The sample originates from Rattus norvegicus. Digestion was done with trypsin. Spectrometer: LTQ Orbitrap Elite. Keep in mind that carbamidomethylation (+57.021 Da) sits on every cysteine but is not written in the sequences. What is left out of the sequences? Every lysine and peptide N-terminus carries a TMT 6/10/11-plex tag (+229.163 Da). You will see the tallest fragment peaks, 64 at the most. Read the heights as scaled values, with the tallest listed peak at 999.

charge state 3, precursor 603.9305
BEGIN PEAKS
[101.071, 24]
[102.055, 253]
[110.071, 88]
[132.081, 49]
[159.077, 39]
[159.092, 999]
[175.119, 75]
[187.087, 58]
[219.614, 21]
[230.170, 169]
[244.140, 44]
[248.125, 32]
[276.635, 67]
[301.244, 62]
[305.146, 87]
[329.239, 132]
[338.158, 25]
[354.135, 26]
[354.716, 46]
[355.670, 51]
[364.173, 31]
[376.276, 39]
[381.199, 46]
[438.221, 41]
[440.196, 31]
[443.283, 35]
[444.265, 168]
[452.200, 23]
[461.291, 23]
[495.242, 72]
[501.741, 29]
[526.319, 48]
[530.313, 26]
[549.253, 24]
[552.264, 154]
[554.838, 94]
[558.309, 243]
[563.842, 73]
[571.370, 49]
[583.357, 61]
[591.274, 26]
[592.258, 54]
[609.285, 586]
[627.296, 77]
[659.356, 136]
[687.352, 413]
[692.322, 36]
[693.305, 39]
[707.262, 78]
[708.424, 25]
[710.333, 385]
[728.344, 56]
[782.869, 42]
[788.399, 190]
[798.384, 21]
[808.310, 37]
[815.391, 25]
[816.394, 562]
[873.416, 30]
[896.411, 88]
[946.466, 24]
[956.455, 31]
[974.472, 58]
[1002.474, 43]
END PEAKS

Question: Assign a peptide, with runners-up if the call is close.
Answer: {"VDNEEWTGGGGHS(ph)R": 0.99}

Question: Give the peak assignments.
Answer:
m/z 175.119: y1
m/z 707.262: y7
m/z 354.135: y7(2+)
m/z 808.310: y8
m/z 329.239: b1
m/z 444.265: b2
m/z 558.309: b3
m/z 687.352: b4
m/z 816.394: b5
m/z 1002.474: b6
m/z 244.140: y2-H3PO4
m/z 381.199: y3-H3PO4
m/z 438.221: y4-H3PO4
m/z 219.614: y4-H3PO4(2+)
m/z 495.242: y5-H3PO4
m/z 248.125: y5-H3PO4(2+)
m/z 552.264: y6-H3PO4
m/z 276.635: y6-H3PO4(2+)
m/z 609.285: y7-H3PO4
m/z 305.146: y7-H3PO4(2+)
m/z 710.333: y8-H3PO4
m/z 355.670: y8-H3PO4(2+)
m/z 896.411: y9-H3PO4
m/z 798.384: b5-H2O
m/z 301.244: a1
m/z 530.313: a3
m/z 659.356: a4
m/z 788.399: a5
m/z 974.472: a6
m/z 159.077: int(TG)
m/z 102.055: Imm-E
m/z 110.071: Imm-H
m/z 159.092: Imm-W
m/z 230.170: cleaved tag

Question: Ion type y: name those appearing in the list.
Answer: y1, y7 and y8.

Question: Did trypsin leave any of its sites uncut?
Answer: There are none.